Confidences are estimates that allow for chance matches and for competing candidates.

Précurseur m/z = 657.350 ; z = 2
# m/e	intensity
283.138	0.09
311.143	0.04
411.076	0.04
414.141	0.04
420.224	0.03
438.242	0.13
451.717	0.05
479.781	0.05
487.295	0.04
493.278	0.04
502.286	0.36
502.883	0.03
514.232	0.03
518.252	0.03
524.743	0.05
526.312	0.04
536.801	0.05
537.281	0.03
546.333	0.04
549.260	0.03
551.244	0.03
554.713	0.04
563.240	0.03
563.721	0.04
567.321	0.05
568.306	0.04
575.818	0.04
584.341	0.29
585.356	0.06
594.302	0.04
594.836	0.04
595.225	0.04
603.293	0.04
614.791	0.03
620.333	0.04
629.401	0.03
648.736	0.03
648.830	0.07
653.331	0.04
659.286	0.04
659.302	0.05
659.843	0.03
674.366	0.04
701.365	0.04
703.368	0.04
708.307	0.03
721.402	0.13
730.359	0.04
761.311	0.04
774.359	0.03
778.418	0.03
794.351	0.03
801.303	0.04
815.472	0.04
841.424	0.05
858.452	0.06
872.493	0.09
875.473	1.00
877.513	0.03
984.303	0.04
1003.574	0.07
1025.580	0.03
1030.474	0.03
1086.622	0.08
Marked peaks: 487.295 is y4, 584.341 is y5 +P, 721.402 is y6 +H, 778.418 is y7 +G, 875.473 is y8 +P, 438.242 is y8^2+, 1003.574 is y9 +K, 502.286 is y9^2+, 575.818 is y10^2+ +F, 311.143 is b2 +YF, 730.359 is b6, 567.321 is y5-17, 858.452 is y8-17, 283.138 is a2, 648.830 is precursor-17^2+
Matches:
* YFKPGHPQALR: almost certain
Modified residues: none
Elemental formula: C62H92N18O14
Matched intensity: 55%
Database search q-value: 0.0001
Measured neutral mass: 1312.685 Da
Residues whose order the peaks leave open: Q8-R11

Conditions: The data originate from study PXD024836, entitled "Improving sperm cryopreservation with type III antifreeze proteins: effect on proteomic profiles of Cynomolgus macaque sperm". Sample conditions: organism: Macaca fascicularis; material: sperm. The digest was prepared with trypsin. Acquisition instrument: timsTOF Pro.